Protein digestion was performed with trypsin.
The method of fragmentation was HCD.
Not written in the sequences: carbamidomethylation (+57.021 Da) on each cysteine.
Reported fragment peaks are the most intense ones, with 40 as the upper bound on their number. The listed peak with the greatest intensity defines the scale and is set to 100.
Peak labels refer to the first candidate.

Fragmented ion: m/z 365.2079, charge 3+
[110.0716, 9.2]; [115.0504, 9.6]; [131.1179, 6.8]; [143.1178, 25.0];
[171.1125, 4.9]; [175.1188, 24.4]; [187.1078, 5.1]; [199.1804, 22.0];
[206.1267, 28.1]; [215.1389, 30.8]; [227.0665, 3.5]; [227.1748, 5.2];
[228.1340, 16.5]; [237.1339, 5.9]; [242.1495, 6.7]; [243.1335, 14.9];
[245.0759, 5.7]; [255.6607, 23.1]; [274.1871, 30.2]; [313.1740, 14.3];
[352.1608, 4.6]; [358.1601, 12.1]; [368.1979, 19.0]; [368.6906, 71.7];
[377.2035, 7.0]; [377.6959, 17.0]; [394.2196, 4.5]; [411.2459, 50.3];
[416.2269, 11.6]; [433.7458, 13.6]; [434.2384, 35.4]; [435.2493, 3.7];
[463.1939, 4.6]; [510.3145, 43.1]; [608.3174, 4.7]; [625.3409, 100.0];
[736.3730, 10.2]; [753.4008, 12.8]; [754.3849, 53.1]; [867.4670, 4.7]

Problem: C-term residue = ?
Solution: R (arginine).

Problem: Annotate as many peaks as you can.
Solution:
y1 +R: 175.1188
y2 +V: 274.1871
y3 +H: 411.2459
y3 2+: 206.1267
y4 +V: 510.3145
y4 2+: 255.6607
y5 +D: 625.3409
y5 2+: 313.1740
y6 +Q: 753.4008
y6 2+: 377.2035
y7 2+ +L: 433.7458
b2 +GG: 115.0504
b3 +L: 228.1340
y3-NH3: 394.2196
y5-NH3: 608.3174
y6-NH3: 736.3730
y6-H2O 2+: 368.1979
y6-NH3 2+: 368.6906
internal GL-CO: 143.1178
internal GL: 171.1125
internal LL-CO: 199.1804
internal LL: 227.1748
internal VH: 237.1339
internal LQ: 242.1495
internal DVH: 352.1608
immonium H: 110.0716

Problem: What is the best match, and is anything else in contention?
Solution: {"GGLLQDVHVR": "near certain"}

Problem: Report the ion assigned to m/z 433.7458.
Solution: m/z 433.7458 corresponds to y7 2+, i.e. the last 7 residues (LQDVHVR), charge 2+.

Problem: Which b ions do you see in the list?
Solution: b2 and b3.